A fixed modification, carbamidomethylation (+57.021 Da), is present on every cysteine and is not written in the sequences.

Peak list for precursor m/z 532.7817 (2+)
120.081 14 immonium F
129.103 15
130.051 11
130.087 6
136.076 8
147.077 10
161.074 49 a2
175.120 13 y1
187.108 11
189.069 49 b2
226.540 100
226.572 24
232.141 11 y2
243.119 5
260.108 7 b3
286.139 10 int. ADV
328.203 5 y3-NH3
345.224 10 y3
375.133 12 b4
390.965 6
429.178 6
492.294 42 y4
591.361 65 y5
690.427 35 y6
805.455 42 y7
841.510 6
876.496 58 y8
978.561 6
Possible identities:
1. GMADVVFIGR: very strong
Molecular formula: C47H77N13O13S | Calculated mass: 1063.5485 Da | Mass error: +0.4 ppm | Matched intensity: 67% | Order not shown by the fragments: G1-M2

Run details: Organism(s): Fomitopsis pinicola. The proteins underwent trypsin digestion. Acquired on Orbitrap Exploris 480.